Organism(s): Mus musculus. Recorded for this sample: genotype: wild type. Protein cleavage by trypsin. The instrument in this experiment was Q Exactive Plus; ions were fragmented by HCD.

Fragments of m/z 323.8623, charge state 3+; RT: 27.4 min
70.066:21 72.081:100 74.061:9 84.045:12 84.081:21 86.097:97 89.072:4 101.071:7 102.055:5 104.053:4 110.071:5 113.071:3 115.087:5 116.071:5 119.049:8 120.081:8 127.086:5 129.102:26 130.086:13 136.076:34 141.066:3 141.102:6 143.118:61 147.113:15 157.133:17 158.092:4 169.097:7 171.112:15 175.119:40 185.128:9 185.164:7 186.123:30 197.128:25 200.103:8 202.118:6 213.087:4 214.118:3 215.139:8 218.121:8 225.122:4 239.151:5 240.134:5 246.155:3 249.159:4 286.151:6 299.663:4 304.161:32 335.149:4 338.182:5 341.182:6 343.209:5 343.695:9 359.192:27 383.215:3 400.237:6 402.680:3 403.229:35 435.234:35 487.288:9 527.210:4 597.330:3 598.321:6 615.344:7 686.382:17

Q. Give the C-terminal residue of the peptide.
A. Lysine, K.

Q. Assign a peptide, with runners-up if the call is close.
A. AVLAQKPDK
Estimated confidence: near certain, 99%

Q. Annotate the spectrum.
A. 72.08: immonium V; 86.10: immonium L/I; 143.12: a2; 403.23: b8-H2O 2+; 359.19: y3; 129.10: y1-H2O; 70.07: immonium P; 84.08: immonium K-NH3; 686.38: y6; 157.13: int. LA-CO; 147.11: y1; 171.11: b2; 130.09: y1-NH3; 84.05: immonium Q-NH3; 343.70: y6 2+; 487.29: y4; 74.06: y1 2+; 185.13: int. LA; 200.10: int. AQ; 101.07: immonium Q; 615.34: y5; 598.32: y5-NH3; 400.24: y7 2+; 341.18: y3-H2O; 299.66: y5-NH3 2+; 213.09: int. PD; 597.33: y5-H2O

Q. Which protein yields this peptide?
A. Protein piccolo (Pclo, Q9QYX7), residues 981 to 989.

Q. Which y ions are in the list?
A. y1, y3, y4, y5, y6 and y7.

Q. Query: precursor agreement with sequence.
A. The calculated m/z is 323.8624, so the error is -0.4 ppm.

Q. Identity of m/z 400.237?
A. Assignment for m/z 400.237: y7 2+, i.e. the last 7 residues (LAQKPDK), charge 2+.